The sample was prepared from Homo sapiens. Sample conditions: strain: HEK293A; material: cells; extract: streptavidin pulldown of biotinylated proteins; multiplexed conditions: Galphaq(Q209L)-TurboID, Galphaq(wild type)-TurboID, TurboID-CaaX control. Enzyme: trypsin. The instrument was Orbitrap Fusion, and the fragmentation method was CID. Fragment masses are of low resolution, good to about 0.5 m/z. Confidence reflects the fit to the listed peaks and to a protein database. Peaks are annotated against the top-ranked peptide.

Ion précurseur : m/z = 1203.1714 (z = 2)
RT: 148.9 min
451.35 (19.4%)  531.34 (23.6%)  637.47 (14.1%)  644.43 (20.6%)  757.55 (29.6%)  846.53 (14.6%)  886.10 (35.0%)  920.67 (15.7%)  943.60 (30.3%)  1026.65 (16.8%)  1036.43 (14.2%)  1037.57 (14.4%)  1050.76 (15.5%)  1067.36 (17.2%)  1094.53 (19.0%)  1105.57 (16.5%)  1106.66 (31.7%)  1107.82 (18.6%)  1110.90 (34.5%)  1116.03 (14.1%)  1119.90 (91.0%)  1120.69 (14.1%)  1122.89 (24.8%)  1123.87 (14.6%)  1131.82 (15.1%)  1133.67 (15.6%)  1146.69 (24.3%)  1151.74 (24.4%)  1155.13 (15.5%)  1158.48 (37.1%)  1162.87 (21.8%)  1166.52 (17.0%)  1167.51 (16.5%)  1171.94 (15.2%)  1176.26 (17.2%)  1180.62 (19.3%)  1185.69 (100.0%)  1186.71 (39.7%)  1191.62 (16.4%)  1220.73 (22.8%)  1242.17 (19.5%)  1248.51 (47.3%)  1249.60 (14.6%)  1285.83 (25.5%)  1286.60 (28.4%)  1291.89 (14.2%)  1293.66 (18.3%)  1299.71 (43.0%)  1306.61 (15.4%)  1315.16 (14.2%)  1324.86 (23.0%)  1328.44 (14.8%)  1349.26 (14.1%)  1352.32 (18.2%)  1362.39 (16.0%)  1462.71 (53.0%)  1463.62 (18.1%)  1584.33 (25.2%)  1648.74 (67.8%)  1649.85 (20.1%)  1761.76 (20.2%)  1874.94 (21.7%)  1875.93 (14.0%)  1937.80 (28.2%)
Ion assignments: 1185.69 [y10] | 1299.71 [y11 +N] | 1462.71 [y12 +Y] | 1648.74 [y13 +W] | 1761.76 [y14 +L] | 1874.94 [y15 +L] | 531.34 [b2 +(+304.21)-LI] | 644.43 [b3 +L] | 757.55 [b4 +L] | 943.60 [b5 +W] | 1106.66 [b6 +Y] | 1220.73 [b7 +N] | 1107.82 [b6+i] | 1186.71 [y10+i] | 1463.62 [y12+i] | 1649.85 [y13+i] | 1875.93 [y15+i]
Candidate: (+304.21)-LILLWYNPVTEEDVQLR
Probability correct: 0.90
Mods: a TMTpro tag on the N-terminus
Molecular formula: C106[13C]7H178N24[15N]2O31
Calculated monoisotopic mass: 2404.3327 Da
Share of listed intensity explained: 37%
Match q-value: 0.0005
Protein's organism: Homo sapiens
Order taken from the database: L1-I2, P8-R17